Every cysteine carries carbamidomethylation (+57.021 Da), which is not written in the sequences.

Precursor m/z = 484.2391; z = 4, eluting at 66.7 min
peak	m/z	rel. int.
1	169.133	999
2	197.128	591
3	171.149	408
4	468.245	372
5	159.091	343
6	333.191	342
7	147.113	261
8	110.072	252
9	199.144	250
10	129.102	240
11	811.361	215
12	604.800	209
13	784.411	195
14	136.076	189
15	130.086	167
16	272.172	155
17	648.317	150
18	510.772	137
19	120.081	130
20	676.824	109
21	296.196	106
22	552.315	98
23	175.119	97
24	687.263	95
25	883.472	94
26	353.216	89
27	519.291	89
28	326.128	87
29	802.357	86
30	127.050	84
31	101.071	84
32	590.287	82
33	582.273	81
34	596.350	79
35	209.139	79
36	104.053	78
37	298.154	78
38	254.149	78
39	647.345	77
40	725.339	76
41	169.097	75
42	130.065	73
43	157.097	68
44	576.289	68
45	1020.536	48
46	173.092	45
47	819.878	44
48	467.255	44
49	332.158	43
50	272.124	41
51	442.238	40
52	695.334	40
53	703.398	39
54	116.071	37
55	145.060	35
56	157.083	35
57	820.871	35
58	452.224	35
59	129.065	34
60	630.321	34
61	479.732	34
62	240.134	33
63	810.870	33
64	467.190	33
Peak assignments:
169.133 → a2
197.128 → b2
171.149 → int. VV-CO
468.245 → b5
159.091 → imm(W)
333.191 → y2
147.113 → y1
110.072 → imm(H)
199.144 → int. VV
129.102 → y1-H2O
811.361 → y15-NH3++
604.800 → y10++
784.411 → y6
130.086 → y1-NH3
648.317 → y11++
510.772 → y8++
676.824 → y12++
296.196 → b3
883.472 → y7
353.216 → b4
519.291 → y4
326.128 → int. GMH
127.050 → int. GS-H2O
101.071 → imm(Q)
104.053 → imm(M)
647.345 → y5
725.339 → y13-NH3++
157.097 → int. VG
576.289 → y9++
1020.536 → y8
819.878 → y15++
272.124 → int. VGD
442.238 → y7++
145.060 → int. GS
452.224 → int. VHQS
630.321 → y5-NH3
479.732 → prec-H2O++++
810.870 → y15-H2O++
Top candidate: PVVGDNGSGMHVHQSVWK (very strong)
PTMs: none
Chemical formula: C84H128N26O25S
Mass error: +0.4 ppm
Order taken from the database: P1-V2, S15-V16

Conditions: Protease for the digest: trypsin. Data were collected with HCD fragmentation on Q Exactive HF.